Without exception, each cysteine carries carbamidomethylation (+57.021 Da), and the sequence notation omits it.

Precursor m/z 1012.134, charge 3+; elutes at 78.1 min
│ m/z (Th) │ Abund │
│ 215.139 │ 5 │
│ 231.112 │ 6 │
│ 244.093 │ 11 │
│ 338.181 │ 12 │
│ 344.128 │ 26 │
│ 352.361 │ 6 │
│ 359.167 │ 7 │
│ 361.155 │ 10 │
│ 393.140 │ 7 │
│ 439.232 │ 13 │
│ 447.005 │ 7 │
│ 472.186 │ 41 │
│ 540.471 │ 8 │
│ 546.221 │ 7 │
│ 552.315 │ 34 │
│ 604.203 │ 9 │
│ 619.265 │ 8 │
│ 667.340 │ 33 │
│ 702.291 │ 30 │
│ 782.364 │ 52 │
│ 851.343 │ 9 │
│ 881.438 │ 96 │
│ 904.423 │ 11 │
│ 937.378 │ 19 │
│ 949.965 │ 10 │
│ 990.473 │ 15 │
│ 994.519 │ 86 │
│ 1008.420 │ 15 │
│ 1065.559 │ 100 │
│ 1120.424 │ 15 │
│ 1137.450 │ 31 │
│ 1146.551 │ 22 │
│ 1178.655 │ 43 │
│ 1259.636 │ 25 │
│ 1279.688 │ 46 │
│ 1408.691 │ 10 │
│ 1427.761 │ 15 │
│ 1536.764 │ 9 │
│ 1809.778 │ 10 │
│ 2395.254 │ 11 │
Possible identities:
  AVYDNMNEAEPMDQFTLAIVDDLTYR (99%)
Chemical formula: C132H200N32O46S2 | Intensity explained: 75% | Cleavages seen: 13 of 25 | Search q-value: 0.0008 | Protein match: Pyruvate:ferredoxin oxidoreductase (nifJ, E6MEU9) | Organism: Pseudoramibacter alactolyticus | Order taken from the database: A1-E8, P11-F15, Y25-R26
Marked peaks: internal-TL = 215.139; internal-NE = 244.093; y2 = 338.181; internal-PMD = 344.128; internal-YDN = 393.140; y3 = 439.232; internal-PMDQ = 472.186; b5-NH3 = 546.221; y4 = 552.315; y5 = 667.340; y6 = 782.364; y7 = 881.438; b8 = 937.378; y8 = 994.519; b9 = 1008.420; y9 = 1065.559; b10-NH3 = 1120.424; b10 = 1137.450; y10 = 1178.655; y11 = 1279.688

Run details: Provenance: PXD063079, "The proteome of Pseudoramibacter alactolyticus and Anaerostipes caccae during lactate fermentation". Species listed for the study: Anaerostipes caccae and Pseudoramibacter alactolyticus. Experimental condition: material: cells; time: mid-exponential phase. The digestion used trypsin. Run on Q Exactive, fragmented with HCD.